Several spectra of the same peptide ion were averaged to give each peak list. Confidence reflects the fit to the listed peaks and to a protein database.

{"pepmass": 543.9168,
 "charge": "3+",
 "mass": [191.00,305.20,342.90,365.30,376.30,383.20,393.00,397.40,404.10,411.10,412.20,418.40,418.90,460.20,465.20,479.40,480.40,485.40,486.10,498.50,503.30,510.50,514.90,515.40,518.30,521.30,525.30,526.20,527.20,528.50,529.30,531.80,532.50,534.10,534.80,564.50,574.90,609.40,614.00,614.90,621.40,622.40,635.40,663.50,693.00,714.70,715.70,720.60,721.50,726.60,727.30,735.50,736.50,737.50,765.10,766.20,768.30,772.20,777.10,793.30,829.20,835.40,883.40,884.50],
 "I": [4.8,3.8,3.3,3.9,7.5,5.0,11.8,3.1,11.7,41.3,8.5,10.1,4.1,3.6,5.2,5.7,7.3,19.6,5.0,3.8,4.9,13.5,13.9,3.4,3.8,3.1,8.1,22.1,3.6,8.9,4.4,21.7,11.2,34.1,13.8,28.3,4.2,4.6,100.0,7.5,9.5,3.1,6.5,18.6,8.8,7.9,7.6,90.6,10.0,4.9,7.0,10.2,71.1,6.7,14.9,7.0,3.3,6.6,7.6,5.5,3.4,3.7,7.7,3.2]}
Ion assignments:
479.40	y8²⁺
514.90	y9²⁺
564.50	y10²⁺
614.00	y11²⁺
663.50	y12²⁺
720.60	y13²⁺
191.00	b2
305.20	b3
404.10	b4
503.30	b5
510.50	b10²⁺ or y4
Proposed sequence: SCNVVVAQDCTEHPK (confidence 99%)
Mods: none
Formula: C66H108N20O24S2
Calculated mass: 1628.7287 Da
Matched intensity: 37%
Bonds covered: 6 of 14
Source protein: Vitellogenin-1 (VTG1, P87498)
Protein positions: 1664-1678
Residues the ladder does not order: S1-C2, Q8-K15

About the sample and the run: The sample under study is from Gallus gallus. The method of fragmentation was CID. Fragments were measured at unit resolution, so match them within 0.5 m/z.